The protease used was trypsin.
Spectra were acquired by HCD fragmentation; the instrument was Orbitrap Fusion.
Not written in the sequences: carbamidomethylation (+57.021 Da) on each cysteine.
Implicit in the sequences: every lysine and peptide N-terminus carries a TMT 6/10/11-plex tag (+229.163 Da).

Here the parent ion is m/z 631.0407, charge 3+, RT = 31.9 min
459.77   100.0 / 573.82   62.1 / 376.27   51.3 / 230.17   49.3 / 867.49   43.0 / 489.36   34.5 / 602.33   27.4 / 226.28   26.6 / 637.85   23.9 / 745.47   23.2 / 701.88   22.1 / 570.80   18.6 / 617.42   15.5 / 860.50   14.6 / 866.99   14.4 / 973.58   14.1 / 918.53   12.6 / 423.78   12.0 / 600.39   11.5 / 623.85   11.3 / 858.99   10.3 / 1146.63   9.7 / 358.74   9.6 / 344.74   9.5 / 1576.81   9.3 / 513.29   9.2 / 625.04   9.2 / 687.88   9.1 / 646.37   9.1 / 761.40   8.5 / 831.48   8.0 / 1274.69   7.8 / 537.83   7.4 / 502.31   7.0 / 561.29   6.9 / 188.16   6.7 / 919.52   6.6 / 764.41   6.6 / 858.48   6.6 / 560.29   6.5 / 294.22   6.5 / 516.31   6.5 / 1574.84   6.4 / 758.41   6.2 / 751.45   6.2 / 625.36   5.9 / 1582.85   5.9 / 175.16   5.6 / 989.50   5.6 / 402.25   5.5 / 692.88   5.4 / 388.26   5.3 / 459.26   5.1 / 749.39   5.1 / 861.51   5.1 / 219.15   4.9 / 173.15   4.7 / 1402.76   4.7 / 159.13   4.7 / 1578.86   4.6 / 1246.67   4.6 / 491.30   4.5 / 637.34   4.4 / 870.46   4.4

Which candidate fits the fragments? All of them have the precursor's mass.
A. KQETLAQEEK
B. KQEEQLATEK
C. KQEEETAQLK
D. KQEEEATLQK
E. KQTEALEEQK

C; KQEEETAQLK.

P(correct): 99%
Peak identities:
y1	376.27
y2	489.36
y3	617.42
y6	918.53
y6²⁺	459.77
b1²⁺	294.22
b4	973.58
b6²⁺	602.33
b7	1274.69
b7²⁺	637.85
b8	1402.76
b8²⁺	701.88
y3-NH3	600.39
b8-H2O²⁺	692.88
parent-H2O³⁺	625.04
parent-NH3³⁺	625.36
cleaved tag	230.17